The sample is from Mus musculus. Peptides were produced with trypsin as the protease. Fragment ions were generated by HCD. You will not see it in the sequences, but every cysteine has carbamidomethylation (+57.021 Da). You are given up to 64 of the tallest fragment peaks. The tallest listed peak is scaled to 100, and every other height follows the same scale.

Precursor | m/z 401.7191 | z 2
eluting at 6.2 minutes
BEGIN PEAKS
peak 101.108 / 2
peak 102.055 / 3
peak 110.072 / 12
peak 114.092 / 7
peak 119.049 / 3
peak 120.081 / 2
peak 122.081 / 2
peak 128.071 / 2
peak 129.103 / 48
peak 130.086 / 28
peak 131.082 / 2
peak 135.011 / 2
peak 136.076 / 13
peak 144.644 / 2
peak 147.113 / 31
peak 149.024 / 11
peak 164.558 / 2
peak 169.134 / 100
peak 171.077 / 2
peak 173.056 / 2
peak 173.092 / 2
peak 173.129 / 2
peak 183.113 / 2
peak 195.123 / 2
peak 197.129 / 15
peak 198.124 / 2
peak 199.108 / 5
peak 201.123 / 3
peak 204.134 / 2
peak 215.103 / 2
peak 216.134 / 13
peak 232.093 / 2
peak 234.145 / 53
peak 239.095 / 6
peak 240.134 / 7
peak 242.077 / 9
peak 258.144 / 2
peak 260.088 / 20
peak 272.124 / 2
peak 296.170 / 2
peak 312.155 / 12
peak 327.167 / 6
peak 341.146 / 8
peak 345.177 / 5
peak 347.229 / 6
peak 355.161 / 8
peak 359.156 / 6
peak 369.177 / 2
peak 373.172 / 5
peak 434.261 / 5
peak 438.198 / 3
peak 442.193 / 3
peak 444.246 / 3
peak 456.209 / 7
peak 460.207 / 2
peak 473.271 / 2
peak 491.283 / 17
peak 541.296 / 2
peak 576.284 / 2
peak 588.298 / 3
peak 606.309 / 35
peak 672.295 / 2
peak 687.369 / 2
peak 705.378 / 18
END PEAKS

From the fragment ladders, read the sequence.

Precursor m/z 401.7191 at 2+ works out to 801.424 Da neutral mass.

y ions, from the C-terminus, starting at water plus a proton (19.018):
y1 147.113: +128.095 = K
y2 234.145: +87.032 = S
y3 347.229: +113.084 = L/I
y4 434.261: +87.032 = S
y5 491.283: +57.022 = G
Remainder from the last y ion to MH+: 311.15 = a gap that this step does not resolve

b ladder as read from the N-terminus, with a proton (1.007) as the base:
b? 312.155: +311.148 = a gap that this step does not resolve
b? 369.177: +57.022 = G
b? 456.209: +87.032 = S
From the final b ion to the full peptide (MH+, water subtracted): 328.21 = a gap that this step does not resolve

These steps get as far as <311.148>GSLSK, leaving the gaps open. L is written for L/I.

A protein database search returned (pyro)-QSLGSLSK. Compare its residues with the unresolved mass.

Gap 311.148 -> (pyro)-QSL (311.148)
The whole peptide comes to 801.423 Da, against 801.424 measured.

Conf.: confident
Peak labels: imm(K) (101.108); y_1-H2O (129.103); y_1-NH3 (130.086); y_1 (147.113); a_2 (171.077); y_2-H2O (216.134); y_2 (234.145); internal SLG-H2O (240.134); internal SLG (258.144); b_3 (312.155); internal SLGS (345.177); y_3 (347.229); b_4 (369.177); y_4 (434.261); b_5-H2O (438.198); b_5 (456.209); y_5-H2O (473.271); y_5 (491.283)